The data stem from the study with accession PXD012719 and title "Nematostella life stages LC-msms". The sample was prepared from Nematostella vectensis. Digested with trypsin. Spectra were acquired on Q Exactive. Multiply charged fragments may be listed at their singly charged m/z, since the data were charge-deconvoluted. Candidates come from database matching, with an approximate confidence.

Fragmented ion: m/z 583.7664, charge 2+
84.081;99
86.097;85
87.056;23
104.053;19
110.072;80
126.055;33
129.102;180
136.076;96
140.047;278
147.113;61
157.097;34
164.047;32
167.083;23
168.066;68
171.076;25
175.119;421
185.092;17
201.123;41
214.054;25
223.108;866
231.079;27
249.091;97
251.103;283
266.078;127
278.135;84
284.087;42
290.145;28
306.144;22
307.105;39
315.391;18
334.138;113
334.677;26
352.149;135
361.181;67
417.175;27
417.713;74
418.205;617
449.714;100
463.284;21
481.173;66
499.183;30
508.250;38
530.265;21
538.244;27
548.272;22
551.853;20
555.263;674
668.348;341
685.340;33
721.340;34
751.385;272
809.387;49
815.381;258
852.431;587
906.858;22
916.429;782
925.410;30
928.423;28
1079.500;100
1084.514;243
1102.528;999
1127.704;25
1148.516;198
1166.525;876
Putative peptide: SYTM[Oxidation]LHGADR
Probability: 99%
Could also be: -
Mods: oxidation on M4
Monoisotopic mass: 1165.5186 Da
Error: -0.3 ppm
Fragment assignments:
m/z 86.097: imm(L/I)
m/z 104.053: imm(M)
m/z 110.072: imm(H)
m/z 136.076: imm(Y)
m/z 175.119: y1
m/z 223.108: a2
m/z 231.079: internal TM[Oxidation]-H2O
m/z 249.091: internal TM[Oxidation]
m/z 251.103: b2
m/z 278.135: y5++
m/z 290.145: y2
m/z 334.138: b3-H2O
m/z 334.677: y6++
m/z 352.149: b3
m/z 361.181: y3
m/z 418.205: y4
m/z 449.714: y8-H2O++
m/z 481.173: b4-H2O
m/z 499.183: b4
m/z 548.272: b5-CH4SO
m/z 555.263: y5
m/z 668.348: y6
m/z 751.385: y7-CH4SO
m/z 815.381: y7
m/z 852.431: y8-CH4SO
m/z 916.429: y8
m/z 1079.500: y9
m/z 1166.525: precursor